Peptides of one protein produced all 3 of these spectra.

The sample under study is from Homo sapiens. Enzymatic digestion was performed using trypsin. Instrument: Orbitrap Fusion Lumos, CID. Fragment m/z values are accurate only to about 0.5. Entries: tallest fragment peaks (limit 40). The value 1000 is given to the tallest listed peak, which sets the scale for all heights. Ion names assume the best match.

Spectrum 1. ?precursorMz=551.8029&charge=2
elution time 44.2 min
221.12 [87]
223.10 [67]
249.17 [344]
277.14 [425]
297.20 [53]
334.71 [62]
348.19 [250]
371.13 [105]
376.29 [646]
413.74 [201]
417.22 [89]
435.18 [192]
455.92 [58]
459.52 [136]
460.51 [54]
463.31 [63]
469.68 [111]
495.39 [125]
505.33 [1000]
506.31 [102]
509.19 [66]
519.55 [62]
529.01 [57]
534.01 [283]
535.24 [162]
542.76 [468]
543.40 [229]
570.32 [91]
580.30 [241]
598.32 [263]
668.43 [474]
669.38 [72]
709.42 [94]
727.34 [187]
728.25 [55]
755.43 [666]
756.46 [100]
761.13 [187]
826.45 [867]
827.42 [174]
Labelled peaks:
249.17 a2
277.14 b2
348.19 b3
376.29 y1
413.74 y5++
417.22 b4-H2O
435.18 b4
495.39 y6++
505.33 y2
506.31 y2 13C
542.76 parent-H2O++
570.32 a5
580.30 b5-H2O
598.32 b5
668.43 y3
669.38 y3 13C
709.42 b6-H2O
727.34 b6
728.25 b6 13C
755.43 y4
756.46 y4 13C
826.45 y5
827.42 y5 13C
Call: LYASYEK(tmt) (99%)

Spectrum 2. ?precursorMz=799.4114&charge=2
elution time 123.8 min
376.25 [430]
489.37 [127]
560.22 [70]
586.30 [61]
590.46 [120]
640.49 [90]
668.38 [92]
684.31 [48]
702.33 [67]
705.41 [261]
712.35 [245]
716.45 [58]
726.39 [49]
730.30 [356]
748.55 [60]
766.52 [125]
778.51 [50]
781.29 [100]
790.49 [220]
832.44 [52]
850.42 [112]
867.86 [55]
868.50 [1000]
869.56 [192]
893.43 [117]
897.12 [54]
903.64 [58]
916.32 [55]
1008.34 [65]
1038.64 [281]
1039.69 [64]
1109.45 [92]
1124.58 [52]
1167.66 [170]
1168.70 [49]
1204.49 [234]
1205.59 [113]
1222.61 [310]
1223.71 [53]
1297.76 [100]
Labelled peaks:
376.25 y1
489.37 y2
560.22 b5
590.46 y3
684.31 y10++
702.33 a7
705.41 y4
712.35 b7-H2O
730.30 b7
790.49 parent-H2O++
850.42 y5-H2O
868.50 y5
869.56 y5 13C
893.43 b8
1008.34 b9
1038.64 y7
1039.69 y7 13C
1109.45 b10
1167.66 y8
1168.70 y8 13C
1204.49 b11-H2O
1205.59 b11-H2O 13C
1222.61 b11
1223.71 b11 13C
Call: DDSIEGIYDTLK(tmt) (99%)

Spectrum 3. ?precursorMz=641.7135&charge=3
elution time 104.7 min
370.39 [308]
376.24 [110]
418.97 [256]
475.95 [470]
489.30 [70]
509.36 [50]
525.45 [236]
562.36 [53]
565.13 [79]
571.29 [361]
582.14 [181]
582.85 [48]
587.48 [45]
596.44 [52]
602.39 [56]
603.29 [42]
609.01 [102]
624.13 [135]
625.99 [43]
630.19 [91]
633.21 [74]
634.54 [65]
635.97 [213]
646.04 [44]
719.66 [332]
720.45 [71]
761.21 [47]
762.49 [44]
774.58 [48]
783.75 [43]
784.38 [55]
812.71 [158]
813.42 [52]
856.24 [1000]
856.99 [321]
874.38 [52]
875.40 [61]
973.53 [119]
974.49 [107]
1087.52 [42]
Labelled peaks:
370.39 y4++
376.24 y1
418.97 y5++
475.95 y6++
489.30 y2
525.45 y7++
571.29 y13+++
582.14 y8++
602.39 y3
609.01 y14+++
633.21 b6
635.97 parent-H2O+++
646.04 y9++
719.66 y10++
761.21 b7
774.58 b14++
784.38 y11++
812.71 y12++
856.24 y13++
874.38 b8
973.53 b9
1087.52 b10
Call: VLSGEFQIVNPHLLK(tmt) (99%)

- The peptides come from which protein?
  Ribonucleoside-diphosphate reductase large subunit (RRM1, P23921).

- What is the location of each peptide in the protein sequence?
  DDSIEGIYDTLK (225-236), LYASYEK (370-376), VLSGEFQIVNPHLLK (629-643).

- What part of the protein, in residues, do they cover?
  The peptides cover 34 of the 792 residues, i.e. 4%.